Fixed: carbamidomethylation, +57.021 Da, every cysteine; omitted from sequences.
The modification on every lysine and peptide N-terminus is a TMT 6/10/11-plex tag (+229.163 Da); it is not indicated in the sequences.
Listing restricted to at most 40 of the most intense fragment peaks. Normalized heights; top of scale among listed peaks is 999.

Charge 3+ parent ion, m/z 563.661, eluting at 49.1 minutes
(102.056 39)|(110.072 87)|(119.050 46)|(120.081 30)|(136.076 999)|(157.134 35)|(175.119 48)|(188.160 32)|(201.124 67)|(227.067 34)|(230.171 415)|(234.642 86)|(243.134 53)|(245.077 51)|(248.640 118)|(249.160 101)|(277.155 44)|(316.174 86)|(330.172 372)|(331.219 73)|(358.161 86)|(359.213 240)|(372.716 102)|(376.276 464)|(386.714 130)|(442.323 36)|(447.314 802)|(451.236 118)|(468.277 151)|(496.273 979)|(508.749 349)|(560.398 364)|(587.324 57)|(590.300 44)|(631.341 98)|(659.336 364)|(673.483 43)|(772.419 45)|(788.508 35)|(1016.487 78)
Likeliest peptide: EHYLEDILAK
Probability: 99%
Runners-up: n/a
PTMs: only the fixed ones
Monoisotopic mass: 1687.9551 Da
Backbone bonds with an ion: 9 of 9
Neutral mass: 1687.961 Da
Fragment assignments: 102.056: Imm-E | 110.072: Imm-H | 136.076: Imm-Y | 227.067: int. ED-H2O | 230.171: intact tag | 243.134: int. LE | 245.077: int. ED | 248.640: b2^2 | 249.160: int. YL-CO | 277.155: int. YL | 330.172: b3^2 | 331.219: a1 | 358.161: int. LED | 359.213: b1 | 376.276: y1 | 386.714: b4^2 | 447.314: y2 | 451.236: b5^2 | 468.277: a2 | 496.273: b2 | 508.749: b6^2 | 560.398: y3 | 631.341: a3 | 659.336: b3 | 673.483: y4 | 772.419: b4 | 788.508: y5 | 1016.487: b6

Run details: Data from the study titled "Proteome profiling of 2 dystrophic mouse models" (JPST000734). The sample originates from Mus musculus. Conditions of this sample: strain: C57BL/6 background; material: tibialis anterior muscle; health: mixed: healthy and Duchenne muscular dystrophy models; time: 16 weeks of age; multiplexed genotypes: wild type, mdx, mdx52 (3 mice each); fraction: IEF fraction 53. Digestion protease: trypsin. Tandem mass spectra were obtained on Q Exactive by means of HCD fragmentation.